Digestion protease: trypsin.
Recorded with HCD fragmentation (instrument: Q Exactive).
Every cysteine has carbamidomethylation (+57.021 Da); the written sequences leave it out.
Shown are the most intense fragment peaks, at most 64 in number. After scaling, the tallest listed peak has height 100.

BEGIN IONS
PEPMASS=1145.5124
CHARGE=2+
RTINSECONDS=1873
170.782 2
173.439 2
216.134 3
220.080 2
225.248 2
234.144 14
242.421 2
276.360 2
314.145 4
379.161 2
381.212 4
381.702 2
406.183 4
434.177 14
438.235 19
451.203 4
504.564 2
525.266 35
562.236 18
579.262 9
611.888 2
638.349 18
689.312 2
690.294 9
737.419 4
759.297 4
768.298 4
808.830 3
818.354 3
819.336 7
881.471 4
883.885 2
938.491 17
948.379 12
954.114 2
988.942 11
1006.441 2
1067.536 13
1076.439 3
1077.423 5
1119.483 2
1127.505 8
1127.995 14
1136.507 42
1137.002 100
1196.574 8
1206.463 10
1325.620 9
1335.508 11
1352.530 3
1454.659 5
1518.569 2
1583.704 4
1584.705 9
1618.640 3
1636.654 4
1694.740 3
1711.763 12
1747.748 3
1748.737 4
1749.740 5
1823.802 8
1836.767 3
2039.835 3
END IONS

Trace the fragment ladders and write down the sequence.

Precursor at m/z 1145.5124 and 2+, hence neutral mass 2289.010 Da.

y series, C-terminal end first, starting from the mass of water plus a proton (19.018):
y2 234.144: +215.126 = a gap, perhaps K + S
y3 381.212: +147.068 = F
y4 438.235: +57.023 = G
y5 525.266: +87.031 = S
y6 638.349: +113.083 = L/I
y7 737.419: +99.070 = V
y9 881.471: +144.052 = a gap, perhaps G + S
y10 938.491: +57.020 = G
y11 1067.536: +129.045 = E
y12 1196.574: +129.038 = E
y13 1325.620: +129.046 = E
y14 1454.659: +129.039 = E
y15 1583.704: +129.045 = E
y16 1711.763: +128.059 = Q
What remains between the final y ion and the whole peptide (MH+)? 578.25 = a gap, left open

b ladder, starting at 1.007 for a proton, read from the N-terminus:
b(n) 314.145: +313.138 = a gap, left open
b(n) 451.203: +137.058 = H
b(n) 579.262: +128.059 = Q
b(n) 1352.530: +773.268 = a gap, left open

Combined: [313.138]HQQEEEEEG[144.052]VLSGF[215.126]. These steps give only the mass of each gap. Leu and Ile weigh the same, so both are written L.

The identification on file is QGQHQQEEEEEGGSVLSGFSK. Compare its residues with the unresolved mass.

313.138 Da is QGQ, whose residues add up to 313.139.
144.052 Da is GS, whose residues add up to 144.053.
215.126 Da is SK, whose residues add up to 215.127.
The peptide's calculated mass is 2289.015 Da.

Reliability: 0.99
Assigned peaks: 234.144 (y2), 381.212 (y3), 438.235 (y4), 525.266 (y5), 638.349 (y6), 737.419 (y7), 881.471 (y9), 938.491 (y10), 1067.536 (y11), 1196.574 (y12), 1325.620 (y13), 1454.659 (y14), 1583.704 (y15), 1711.763 (y16), 988.942 (y18^2), 314.145 (b3), 451.203 (b4), 579.262 (b5), 1352.530 (b11), 216.134 (y2-H2O), 1694.740 (y16-NH3), 434.177 (b4-NH3), 562.236 (b5-NH3), 689.312 (b6-H2O), 690.294 (b6-NH3), 818.354 (b7-H2O), 819.336 (b7-NH3), 948.379 (b8-NH3), 1076.439 (b9-H2O), 1077.423 (b9-NH3), 1206.463 (b10-NH3), 1335.508 (b11-NH3), 768.298 (b14-H2O^2), 1747.748 (b16-H2O), 1748.737 (b16-NH3), 1136.507 (parent-H2O^2), 1137.002 (parent-NH3^2), 379.161 (int. SGFS), 1749.740 (b16-NH3 M+1)